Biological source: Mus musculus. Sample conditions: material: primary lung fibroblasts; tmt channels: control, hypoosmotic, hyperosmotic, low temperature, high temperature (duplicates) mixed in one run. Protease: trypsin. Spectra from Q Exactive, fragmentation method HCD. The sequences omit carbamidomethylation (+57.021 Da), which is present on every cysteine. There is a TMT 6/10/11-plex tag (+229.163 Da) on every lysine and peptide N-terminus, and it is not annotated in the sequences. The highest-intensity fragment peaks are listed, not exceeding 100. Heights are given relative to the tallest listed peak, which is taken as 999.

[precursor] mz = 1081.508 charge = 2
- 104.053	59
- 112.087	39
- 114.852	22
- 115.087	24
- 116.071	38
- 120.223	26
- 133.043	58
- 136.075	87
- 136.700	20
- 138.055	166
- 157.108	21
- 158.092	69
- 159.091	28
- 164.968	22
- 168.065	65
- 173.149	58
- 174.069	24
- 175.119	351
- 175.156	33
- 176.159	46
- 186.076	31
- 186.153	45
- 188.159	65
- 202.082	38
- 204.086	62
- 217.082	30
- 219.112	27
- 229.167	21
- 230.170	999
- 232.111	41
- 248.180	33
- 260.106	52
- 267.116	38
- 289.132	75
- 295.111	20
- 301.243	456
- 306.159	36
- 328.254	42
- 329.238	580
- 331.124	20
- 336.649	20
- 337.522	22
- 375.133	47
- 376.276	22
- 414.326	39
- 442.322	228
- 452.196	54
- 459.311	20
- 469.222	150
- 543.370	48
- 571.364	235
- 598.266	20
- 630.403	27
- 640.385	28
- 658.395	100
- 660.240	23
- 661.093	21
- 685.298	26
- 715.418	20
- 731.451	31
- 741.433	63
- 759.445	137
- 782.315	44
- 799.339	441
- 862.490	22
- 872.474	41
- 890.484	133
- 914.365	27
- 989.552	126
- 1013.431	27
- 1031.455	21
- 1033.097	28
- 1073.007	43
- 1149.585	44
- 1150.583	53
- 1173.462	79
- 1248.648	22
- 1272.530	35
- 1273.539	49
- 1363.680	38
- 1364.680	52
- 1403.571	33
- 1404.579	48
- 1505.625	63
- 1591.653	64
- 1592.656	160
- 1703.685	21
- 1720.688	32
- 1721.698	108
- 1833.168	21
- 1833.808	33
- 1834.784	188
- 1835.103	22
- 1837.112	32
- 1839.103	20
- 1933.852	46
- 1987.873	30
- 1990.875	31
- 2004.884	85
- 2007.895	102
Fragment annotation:
175.119: y1
306.159: y2
469.222: y3
598.266: y4
685.298: y5
799.339: y6
914.365: y7
1013.431: y8
1173.462: y9
1272.530: y10
1403.571: y11
1591.653: y13
1720.688: y14
329.238: b1
442.322: b2
571.364: b3
658.395: b4
759.445: b5
890.484: b6
989.552: b7
1149.585: b8
1248.648: b9
1363.680: b10
157.108: y1-H2O
158.092: y1-NH3
289.132: y2-NH3
452.196: y3-NH3
782.315: y6-NH3
640.385: b4-H2O
741.433: b5-H2O
872.474: b6-H2O
301.243: a1
414.326: a2
543.370: a3
630.403: a4
731.451: a5
862.490: a6
202.082: int(NS)
217.082: int(ES)
232.111: int(VC-CO)
260.106: int(VC)
267.116: int(YM-CO)
295.111: int(YM)
331.124: int(NSE)
375.133: int(CVD)
104.053: imm M
112.087: imm R-NH3
133.043: imm C(cam)
136.075: imm Y
230.170: cleaved tag
1150.583: b8 13C
1273.539: y10 13C
1364.680: b10 13C
1404.579: y11 13C
Suggested sequence: VLESTMVCVDNSEYMR [0.99]
Mods: only the fixed ones
Molecular formula: C87[13C]4H149N22[15N]O31S3
Calculated mass: 2161.0057 Da
Backbone bonds with an ion: 15 of 15
Taxon: Mus musculus
Precursor neutral mass: 2161.001 Da